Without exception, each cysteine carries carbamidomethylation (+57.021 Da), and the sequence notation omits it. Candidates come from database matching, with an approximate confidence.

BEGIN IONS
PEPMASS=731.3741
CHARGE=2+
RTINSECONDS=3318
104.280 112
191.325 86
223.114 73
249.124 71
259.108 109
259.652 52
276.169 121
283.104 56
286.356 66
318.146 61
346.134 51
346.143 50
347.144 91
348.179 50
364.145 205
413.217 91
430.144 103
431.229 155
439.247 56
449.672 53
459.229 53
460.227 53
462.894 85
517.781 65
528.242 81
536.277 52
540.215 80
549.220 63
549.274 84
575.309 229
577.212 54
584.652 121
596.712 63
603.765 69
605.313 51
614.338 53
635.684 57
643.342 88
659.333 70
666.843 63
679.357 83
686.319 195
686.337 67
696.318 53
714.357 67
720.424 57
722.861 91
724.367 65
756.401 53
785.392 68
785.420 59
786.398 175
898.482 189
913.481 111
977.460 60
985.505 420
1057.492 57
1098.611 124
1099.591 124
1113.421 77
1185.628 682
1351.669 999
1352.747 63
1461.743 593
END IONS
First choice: EFSLSIVHSWEK (0.99)
Mods: none
Elemental formula: C68H100N16O20
Precursor mass error: +2.5 ppm
Matched intensity: 41%
Bonds covered: 8 of 11
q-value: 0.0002
Protein's organism: Homo sapiens
Precursor neutral mass: 1460.734 Da
Ion assignments: a2 (249.124); b2-H2O (259.108); b3-H2O (346.143); b3 (364.145); b4-H2O (459.229); y4 (549.274); b6-H2O (659.333); y11(2+) (666.843); y5 (686.319); precursor-NH3(2+) (722.861); y6 (785.392); y7 (898.482); b8 (913.481); y8 (985.505); y9 (1098.611); y10 (1185.628); precursor (1461.743)

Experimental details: Taxon: Homo sapiens. The study asks which C-terminal tail residues of glucagon-family class B1 GPCRs (GCGR, GIPR, GLP-1R) become phosphorylated after agonist stimulation. In this bottom-up dataset, HEK293-derived cells transiently expressing FLAG-tagged GCGR or GIPR were stimulated for 10 min with 1 µM native peptide agonist or DMSO vehicle. In a further GCGR experiment, cells were treated with a biotinylated agonist or antagonist and the receptor was enriched on streptavidin. Receptors were immunoprecipitated or enriched and digested with trypsin for phosphopeptide quantification. Experimental condition: strain: FreeStyle 293-F; material: cells; treatment: biotinylated GCGR agonist; dose: 1 µM; time: 10 min. Protein digestion was performed with trypsin.